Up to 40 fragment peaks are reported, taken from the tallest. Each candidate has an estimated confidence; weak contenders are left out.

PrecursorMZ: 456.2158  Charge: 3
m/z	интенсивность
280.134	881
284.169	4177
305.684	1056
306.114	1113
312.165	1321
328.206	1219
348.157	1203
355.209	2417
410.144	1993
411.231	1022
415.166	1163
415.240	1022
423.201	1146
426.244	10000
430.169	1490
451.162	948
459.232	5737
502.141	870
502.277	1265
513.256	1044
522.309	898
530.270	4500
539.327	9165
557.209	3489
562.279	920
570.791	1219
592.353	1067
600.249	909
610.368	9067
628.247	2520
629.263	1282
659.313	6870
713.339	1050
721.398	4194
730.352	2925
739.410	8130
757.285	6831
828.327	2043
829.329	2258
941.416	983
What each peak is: y2 = 284.169, y3 = 355.209, y4 = 426.244, y5 = 539.327, y6 = 610.368, y6(2+) = 305.684, y7 = 739.410, b3 = 410.144, b4 = 557.209, b5 = 628.247, b6 = 757.285, b7 = 828.327, b8 = 941.416, y5-NH3 = 522.309, y7-H2O = 721.398, y11-H3PO4(2+) = 570.791, b3-H3PO4 = 312.165, b4-H3PO4 = 459.232, b5-H3PO4 = 530.270, b5-NH3(2+) = 306.114, b6-H3PO4 = 659.313, b7-H3PO4 = 730.352, a5 = 600.249, internal FAE = 348.157
Assignment: KS(+79.97)NFAEALAAHK
Certainty: 0.99
Modified residues: phosphorylation on S2 | Molecular formula: C57H92N17O20P | Error: -13.6 ppm | Matched intensity: 83% | From protein: Protein disulfide-isomerase (P4HB, P07237) | Precursor neutral mass: 1365.626 Da

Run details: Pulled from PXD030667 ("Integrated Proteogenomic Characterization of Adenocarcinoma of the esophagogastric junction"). The sample comes from Homo sapiens. Digested with trypsin. Data were collected on autoflex.